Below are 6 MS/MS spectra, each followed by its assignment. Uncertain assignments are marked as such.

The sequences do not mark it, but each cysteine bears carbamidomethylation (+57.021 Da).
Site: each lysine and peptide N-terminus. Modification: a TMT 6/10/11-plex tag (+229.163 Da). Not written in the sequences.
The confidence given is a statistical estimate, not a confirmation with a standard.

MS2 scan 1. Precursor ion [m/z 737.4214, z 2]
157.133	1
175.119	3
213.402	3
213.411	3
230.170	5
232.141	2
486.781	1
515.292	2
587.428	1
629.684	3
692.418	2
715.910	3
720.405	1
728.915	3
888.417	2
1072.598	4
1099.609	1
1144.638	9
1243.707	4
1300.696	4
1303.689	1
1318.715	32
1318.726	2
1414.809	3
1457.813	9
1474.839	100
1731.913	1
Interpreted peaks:
mz,ion
175.12,y(1)
230.17,cleaved tag
232.14,y(2)
587.43,b(1)
728.92,prec-17^2
1072.60,b(5)
Putative IDs:
1) KSCHTGLGR (prob. 0.50)
2) KSCHTAVGR (prob. 0.30)

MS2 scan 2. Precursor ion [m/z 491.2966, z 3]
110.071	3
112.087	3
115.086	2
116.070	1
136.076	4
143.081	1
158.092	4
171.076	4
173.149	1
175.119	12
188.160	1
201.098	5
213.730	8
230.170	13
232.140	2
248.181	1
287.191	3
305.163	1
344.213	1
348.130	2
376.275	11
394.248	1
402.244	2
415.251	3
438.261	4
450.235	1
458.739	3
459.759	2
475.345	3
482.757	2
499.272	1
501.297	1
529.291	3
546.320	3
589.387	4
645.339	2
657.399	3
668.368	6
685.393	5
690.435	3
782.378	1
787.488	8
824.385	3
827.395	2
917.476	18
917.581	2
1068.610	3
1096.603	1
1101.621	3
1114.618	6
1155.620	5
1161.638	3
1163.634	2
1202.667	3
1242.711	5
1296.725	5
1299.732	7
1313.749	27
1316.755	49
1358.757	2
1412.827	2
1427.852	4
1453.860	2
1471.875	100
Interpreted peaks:
mz,ion
112.09,R-17 immonium
230.17,cleaved tag
287.19,b(1)
376.28,y(1)
394.25,y(5)^2
415.25,b(2)
475.35,y(2)
499.27,b(7)^2
501.30,a(3)
529.29,b(3)
589.39,y(3)
657.40,a(4)
668.37,b(4)-17
685.39,b(4)
690.44,y(4)
787.49,y(5)
1068.61,a(8)
1096.60,b(8)
1471.88,prec
Putative IDs:
1) GQNRPTNVK (prob. 0.90)

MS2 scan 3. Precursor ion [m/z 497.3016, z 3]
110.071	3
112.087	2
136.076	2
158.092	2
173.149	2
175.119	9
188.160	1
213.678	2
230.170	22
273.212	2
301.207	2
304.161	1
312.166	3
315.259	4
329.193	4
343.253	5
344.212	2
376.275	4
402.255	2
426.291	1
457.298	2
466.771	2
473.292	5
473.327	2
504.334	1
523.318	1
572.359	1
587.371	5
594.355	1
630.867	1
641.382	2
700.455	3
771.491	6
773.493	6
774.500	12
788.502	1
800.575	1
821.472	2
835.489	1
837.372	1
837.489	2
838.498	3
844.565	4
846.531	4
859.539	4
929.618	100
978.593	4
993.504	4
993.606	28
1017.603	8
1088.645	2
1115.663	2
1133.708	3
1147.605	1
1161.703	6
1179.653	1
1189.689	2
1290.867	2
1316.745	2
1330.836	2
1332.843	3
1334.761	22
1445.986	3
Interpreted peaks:
mz,ion
112.09,R-17 immonium
136.08,Y immonium
158.09,y(1)-17
175.12,y(1)
230.17,cleaved tag
273.21,a(1)
301.21,b(1)
312.17,y(3)-17
329.19,y(3)
402.26,b(2)
473.29,b(3)
641.38,b(5)
1017.60,y(7)
1088.65,y(8)
1133.71,a(7)
1161.70,b(7)
1189.69,y(9)
Putative IDs:
1) ATAPAYKPGR (prob. 0.90)

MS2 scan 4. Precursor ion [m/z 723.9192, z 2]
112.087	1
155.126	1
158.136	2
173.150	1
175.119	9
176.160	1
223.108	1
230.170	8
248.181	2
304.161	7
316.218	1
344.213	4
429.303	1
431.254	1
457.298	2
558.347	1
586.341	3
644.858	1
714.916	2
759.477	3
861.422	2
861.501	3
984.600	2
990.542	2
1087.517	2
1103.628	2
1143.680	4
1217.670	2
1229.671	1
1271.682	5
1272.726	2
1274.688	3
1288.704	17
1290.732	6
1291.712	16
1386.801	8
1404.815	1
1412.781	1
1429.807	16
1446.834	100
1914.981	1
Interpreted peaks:
mz,ion
112.09,R-17 immonium
175.12,y(1)
230.17,cleaved tag
304.16,y(2)
316.22,a(1)
344.21,b(1)
429.30,a(2)
431.25,y(5)^2
457.30,b(2)
558.35,a(3)
586.34,b(3)
714.92,prec-18^2
861.50,y(5)
990.54,y(6)
1103.63,y(7)
1143.68,b(6)
1272.73,b(7)
1446.83,prec
Putative IDs:
1) NLEAKEER (prob. 0.99)

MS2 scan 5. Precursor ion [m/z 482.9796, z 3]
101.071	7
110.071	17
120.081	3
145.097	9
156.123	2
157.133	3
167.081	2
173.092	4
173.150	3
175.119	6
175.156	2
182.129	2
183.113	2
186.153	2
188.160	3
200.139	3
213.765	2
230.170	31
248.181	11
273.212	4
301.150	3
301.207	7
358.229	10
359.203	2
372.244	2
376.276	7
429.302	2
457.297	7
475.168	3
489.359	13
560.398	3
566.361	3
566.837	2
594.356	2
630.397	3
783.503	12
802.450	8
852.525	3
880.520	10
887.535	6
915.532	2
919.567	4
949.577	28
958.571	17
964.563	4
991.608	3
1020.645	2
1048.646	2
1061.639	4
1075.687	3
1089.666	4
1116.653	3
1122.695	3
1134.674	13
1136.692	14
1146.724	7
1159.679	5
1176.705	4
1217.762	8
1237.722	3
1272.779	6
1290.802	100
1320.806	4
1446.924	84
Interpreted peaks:
mz,ion
230.17,cleaved tag
273.21,a(1)
301.21,b(1)
372.24,b(2)
376.28,y(1)
489.36,y(2)
958.57,b(6)
1075.69,y(6)
1146.72,y(7)
1446.92,prec
Putative IDs:
1) AAGKGDLK (prob. 0.45)
2) AADNKIK (prob. 0.45)

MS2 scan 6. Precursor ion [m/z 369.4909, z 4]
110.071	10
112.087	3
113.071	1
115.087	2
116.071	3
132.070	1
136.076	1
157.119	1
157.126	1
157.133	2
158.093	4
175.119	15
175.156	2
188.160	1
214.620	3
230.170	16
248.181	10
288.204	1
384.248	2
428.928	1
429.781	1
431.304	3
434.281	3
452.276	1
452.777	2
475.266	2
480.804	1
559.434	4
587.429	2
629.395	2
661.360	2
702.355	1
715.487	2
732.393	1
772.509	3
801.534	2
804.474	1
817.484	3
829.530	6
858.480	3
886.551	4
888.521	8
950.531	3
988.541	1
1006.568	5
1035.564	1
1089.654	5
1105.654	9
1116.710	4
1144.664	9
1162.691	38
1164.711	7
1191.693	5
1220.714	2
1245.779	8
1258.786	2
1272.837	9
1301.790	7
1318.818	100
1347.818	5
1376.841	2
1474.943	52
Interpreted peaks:
mz,ion
112.09,R-17 immonium
158.09,y(1)-17
175.12,y(1)
230.17,cleaved tag
434.28,b(8)^3
559.43,a(1)
587.43,b(1)
629.40,y(4)-17
715.49,b(3)
772.51,b(4)
801.53,a(5)
817.48,y(7)
829.53,b(5)
886.55,b(6)
888.52,y(8)
1474.94,prec
Putative IDs:
1) KAGGGGGKR (prob. 0.90)

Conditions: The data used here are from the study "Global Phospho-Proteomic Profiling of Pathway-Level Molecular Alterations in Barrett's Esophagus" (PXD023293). This one is from Homo sapiens. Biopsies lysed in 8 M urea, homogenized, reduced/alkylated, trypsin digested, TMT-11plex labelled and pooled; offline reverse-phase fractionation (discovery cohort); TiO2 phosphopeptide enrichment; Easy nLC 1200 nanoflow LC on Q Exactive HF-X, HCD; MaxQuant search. The proteins underwent trypsin digestion. The peptides were measured on Q Exactive HF-X. Fragment m/z values are singly charged equivalents where a charge could be assigned, and as recorded otherwise.